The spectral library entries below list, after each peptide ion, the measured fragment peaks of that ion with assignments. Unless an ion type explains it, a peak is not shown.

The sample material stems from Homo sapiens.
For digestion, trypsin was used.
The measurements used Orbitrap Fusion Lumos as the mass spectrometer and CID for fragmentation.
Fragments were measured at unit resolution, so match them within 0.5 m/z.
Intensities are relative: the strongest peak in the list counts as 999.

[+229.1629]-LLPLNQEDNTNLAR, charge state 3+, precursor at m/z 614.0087
BEGIN PEAKS
(246.19,200) = y2
(454.94,604) = b6^2+
(456.42,999) = b2
(473.33,291) = y4
(519.46,828) = b7^2+
(530.78,257) = y9^2+
(574.53,382) = y5
(587.84,545) = y10^2+
(608.17,165) = p-H2O^3+
(666.54,886) = b4
(675.67,173) = b10-H2O^2+
(688.47,234) = y6
(693.07,186) = y12^2+
(732.69,211) = b11-H2O^2+
(749.33,176) = y13^2+
(780.63,464) = b5
(785.46,260) = y7-H2O
(789.23,235) = b12-H2O^2+
(798.06,796) = b12^2+
(803.45,848) = y7
(824.69,164) = b13-H2O^2+
(833.50,269) = b13^2+
(932.50,389) = y8
END PEAKS
Match confidence: confident

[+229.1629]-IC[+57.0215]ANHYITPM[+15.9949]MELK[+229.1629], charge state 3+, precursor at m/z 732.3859
BEGIN PEAKS
(376.35,333) = y1
(413.39,595) = b5^2+
(489.48,241) = y2
(494.87,877) = b6^2+
(547.87,207) = y7^2+
(551.45,672) = b7^2+
(592.97,999) = b8-H2O^2+
(602.02,613) = b8^2+
(618.44,183) = y3
(688.44,180) = b4
(749.52,220) = y4
(825.51,274) = b5
(853.90,122) = b12^2+
(910.41,141) = b13^2+
(993.60,997) = y6
(994.56,142) = y6 iso1
(1094.66,491) = y7
(1101.61,194) = b7
(1184.63,139) = b8-H2O
(1202.70,357) = b8
(1207.74,171) = y8
END PEAKS
Match confidence: probable

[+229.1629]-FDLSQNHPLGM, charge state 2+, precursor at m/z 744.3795
BEGIN PEAKS
(417.31,381) = y4
(492.37,167) = b2
(536.34,345) = b7^2+
(554.30,37) = y5
(584.80,113) = b8^2+
(605.47,47) = b3
(641.44,492) = b9^2+
(668.48,41) = y6
(669.97,419) = b10^2+
(692.46,48) = b4
(735.75,278) = p-H2O^2+
(820.54,73) = b5
(883.49,39) = y8
(934.57,316) = b6
(996.56,112) = y9
(1043.68,107) = a7
(1053.61,30) = b7-H2O
(1054.62,66) = b7-NH3
(1071.63,999) = b7
(1072.73,32) = b7 iso1
END PEAKS
Match confidence: confident